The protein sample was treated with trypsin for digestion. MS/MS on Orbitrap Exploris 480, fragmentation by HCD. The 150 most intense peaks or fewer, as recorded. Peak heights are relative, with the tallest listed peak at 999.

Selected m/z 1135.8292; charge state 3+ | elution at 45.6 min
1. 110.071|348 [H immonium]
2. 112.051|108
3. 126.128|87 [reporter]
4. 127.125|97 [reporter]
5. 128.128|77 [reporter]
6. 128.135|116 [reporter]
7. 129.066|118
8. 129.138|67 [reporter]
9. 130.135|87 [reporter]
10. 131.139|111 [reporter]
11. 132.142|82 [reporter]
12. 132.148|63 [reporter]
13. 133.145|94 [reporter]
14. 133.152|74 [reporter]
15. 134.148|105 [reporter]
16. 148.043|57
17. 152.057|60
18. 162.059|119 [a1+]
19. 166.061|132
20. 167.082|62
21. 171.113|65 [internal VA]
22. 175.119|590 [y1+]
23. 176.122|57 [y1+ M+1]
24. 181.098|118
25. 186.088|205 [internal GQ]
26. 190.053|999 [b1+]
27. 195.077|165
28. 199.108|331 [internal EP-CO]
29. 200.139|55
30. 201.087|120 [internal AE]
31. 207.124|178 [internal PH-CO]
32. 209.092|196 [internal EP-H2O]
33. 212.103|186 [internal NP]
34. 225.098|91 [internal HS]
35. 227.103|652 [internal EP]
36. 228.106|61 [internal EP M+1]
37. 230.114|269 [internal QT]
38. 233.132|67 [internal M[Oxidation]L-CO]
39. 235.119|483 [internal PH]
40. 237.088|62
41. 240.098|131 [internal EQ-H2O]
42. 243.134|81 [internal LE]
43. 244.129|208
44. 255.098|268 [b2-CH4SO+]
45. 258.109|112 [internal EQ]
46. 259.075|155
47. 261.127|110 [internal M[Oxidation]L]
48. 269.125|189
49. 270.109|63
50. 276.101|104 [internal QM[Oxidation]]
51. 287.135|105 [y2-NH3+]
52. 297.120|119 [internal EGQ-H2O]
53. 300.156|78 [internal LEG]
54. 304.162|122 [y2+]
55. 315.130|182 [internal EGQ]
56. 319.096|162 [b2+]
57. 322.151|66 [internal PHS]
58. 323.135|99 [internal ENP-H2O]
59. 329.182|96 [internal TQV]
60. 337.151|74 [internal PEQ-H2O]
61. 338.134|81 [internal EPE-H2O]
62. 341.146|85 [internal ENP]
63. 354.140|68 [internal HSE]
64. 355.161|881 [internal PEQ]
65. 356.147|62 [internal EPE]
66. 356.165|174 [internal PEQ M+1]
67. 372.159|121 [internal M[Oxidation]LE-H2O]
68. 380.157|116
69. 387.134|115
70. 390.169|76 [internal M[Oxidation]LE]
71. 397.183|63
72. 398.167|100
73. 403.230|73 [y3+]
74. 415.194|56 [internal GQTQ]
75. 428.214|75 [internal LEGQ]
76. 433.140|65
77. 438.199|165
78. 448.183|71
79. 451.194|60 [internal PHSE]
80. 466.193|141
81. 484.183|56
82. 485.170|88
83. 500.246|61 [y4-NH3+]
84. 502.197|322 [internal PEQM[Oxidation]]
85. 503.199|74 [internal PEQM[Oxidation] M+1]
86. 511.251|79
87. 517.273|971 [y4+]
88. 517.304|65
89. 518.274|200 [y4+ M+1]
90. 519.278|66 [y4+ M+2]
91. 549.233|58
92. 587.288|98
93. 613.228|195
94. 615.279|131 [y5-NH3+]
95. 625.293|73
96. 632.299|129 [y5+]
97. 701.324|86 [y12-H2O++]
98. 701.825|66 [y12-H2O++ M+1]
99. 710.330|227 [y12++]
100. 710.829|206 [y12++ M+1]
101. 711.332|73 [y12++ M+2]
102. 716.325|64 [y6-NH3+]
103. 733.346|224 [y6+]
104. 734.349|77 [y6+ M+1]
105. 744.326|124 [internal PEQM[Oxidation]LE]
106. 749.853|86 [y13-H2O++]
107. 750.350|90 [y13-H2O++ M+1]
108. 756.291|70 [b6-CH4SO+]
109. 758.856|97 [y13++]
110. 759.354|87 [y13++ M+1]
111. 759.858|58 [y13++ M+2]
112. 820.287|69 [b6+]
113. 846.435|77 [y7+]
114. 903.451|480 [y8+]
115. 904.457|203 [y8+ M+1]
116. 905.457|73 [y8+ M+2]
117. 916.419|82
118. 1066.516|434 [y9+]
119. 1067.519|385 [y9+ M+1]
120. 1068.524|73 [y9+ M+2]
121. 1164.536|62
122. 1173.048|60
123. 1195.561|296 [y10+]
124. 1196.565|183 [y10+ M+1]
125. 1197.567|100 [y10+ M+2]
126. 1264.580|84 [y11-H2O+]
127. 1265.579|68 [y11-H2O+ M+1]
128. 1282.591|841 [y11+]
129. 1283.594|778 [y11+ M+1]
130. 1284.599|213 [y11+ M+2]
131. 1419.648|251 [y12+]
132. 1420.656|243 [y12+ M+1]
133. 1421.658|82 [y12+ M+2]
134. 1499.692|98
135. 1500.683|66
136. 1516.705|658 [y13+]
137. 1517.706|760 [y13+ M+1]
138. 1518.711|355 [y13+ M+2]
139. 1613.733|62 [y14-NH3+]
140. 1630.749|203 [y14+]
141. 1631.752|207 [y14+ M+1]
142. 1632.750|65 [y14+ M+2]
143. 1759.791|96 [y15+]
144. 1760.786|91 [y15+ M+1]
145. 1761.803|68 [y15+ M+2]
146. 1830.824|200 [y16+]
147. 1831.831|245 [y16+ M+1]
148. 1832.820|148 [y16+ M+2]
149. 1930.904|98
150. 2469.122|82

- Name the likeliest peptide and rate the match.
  {"[Acetyl]-M[Oxidation]EPEQM[Oxidation]LEGQTQVAENPHSEYGLTDNVER": 0.99}

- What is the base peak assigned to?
  Identity of m/z 190.053: b1+ - the first residue (M), charge 1+.

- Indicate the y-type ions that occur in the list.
  y1, y2, y3, y4, y5, y6, y7, y8, y9, y10, y11, y12, y13, y14, y15 and y16.

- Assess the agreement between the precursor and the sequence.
  Expected m/z 1135.8330; deviation -3.4 ppm.